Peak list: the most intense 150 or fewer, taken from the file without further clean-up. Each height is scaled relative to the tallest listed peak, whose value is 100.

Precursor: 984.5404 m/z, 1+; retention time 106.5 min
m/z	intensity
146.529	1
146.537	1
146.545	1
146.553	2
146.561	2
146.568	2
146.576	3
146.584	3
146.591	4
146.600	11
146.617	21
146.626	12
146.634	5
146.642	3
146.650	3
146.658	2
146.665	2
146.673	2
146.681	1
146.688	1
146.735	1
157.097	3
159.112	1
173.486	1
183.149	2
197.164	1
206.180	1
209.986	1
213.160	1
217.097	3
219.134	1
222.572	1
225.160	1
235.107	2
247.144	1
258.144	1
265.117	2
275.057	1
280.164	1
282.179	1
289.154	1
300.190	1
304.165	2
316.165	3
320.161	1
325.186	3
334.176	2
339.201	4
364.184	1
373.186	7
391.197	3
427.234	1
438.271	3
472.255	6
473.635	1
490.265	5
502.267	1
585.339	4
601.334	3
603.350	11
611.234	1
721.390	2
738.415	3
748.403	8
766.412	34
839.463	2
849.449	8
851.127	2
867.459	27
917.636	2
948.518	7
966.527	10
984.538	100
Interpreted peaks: y2 +TV 219.134; b2 +GV 157.097; b3 +F 304.165; b4 +S 391.197; b5 +V 490.265; b6 +L 603.350; b7 +Y 766.412; b8 +T 867.459; y3-H2O 364.184; b4-H2O 373.186; b5-H2O 472.255; b6-H2O 585.339; b7-H2O 748.403; b8-H2O 849.449; a7 738.415; a8 839.463; precursor-H2O 966.527; precursor 984.538; int(VL) 213.160; int(FS-H2O) 217.097; int(FS) 235.107; int(VF) 247.144; int(YT) 265.117; int(SVL-H2O) 282.179; int(SVL) 300.190; int(VFS-H2O) 316.165; int(VFS) 334.176
What it could be: {"GVFSVLYTV": "very strong, 99%"}
Formula: C48H73N9O13
Monoisotopic mass: 983.5328 Da
Bonds covered: 7 of 8
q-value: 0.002
Precursor neutral mass: 983.533 Da
Residues the ladder does not order: G1-V2

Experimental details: The analysed material came from Homo sapiens. Sample details: run type: fraction series; strain: SK-N-MC expressing HLA-A*02:01; material: cells; health: Ewing sarcoma; treatment: untreated; extract: HLA class I peptides (bb7.2 immunoprecipitation); fraction: 1. Peptides analyzed as is, no protease digest. The instrument in this experiment was Orbitrap Fusion.